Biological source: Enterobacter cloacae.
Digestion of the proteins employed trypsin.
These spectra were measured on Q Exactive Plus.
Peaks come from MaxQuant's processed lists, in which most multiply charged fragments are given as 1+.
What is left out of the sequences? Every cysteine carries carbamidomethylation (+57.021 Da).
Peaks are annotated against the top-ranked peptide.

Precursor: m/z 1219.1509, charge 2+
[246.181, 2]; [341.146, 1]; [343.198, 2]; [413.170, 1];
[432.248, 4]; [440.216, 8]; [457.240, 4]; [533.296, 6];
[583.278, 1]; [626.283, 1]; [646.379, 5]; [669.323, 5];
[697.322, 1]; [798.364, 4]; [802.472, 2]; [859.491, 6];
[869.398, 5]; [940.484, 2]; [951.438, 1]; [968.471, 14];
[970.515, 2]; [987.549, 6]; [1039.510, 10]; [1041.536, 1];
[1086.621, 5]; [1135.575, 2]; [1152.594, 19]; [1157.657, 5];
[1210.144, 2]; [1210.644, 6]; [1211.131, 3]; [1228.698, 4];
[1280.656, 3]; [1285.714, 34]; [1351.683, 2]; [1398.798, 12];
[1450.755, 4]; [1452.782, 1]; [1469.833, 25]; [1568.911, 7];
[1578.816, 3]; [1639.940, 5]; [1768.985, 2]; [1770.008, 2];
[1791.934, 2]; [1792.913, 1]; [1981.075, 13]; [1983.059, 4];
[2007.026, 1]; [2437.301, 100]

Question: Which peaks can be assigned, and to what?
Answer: [(246.181, "y(2)+"), (343.198, "b(3)+"), (413.170, "PDEA internal"), (432.248, "y(4)+"), (440.216, "b(4)-NH3+"), (457.240, "b(4)+"), (533.296, "y(5)+"), (583.278, "PDEAVA internal"), (646.379, "y(6)+"), (669.323, "b(6)+"), (798.364, "b(7)+"), (802.472, "y(8)+"), (859.491, "y(9)+"), (869.398, "b(8)+"), (951.438, "b(9)-NH3+"), (968.471, "b(9)+"), (970.515, "y(10)-NH3+"), (987.549, "y(10)+"), (1039.510, "b(10)+"), (1086.621, "y(11)+"), (1135.575, "b(11)-NH3+"), (1152.594, "b(11)+"), (1157.657, "y(12)+"), (1210.144, "precursor-H2O++"), (1210.644, "precursor-NH3++"), (1228.698, "y(13)+"), (1280.656, "b(13)+"), (1285.714, "y(14)+"), (1351.683, "b(14)+"), (1398.798, "y(15)+"), (1450.755, "b(15)+"), (1469.833, "y(16)+"), (1568.911, "y(17)+"), (1578.816, "b(16)+"), (1639.940, "y(18)+"), (1768.985, "y(19)+"), (1791.934, "b(19)+"), (1981.075, "y(21)+"), (2437.301, "precursor+")]

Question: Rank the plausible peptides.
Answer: KDVNPDEAVAIGAAVQGGVLTGEVK
Reliability: secure
Alternatives: none close

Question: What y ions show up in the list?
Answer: y2, y4, y5, y6, y8, y9, y10, y11, y12, y13, y14, y15, y16, y17, y18, y19 and y21.

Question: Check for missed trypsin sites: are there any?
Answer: The enzyme failed to cut after K1, giving a count of 1.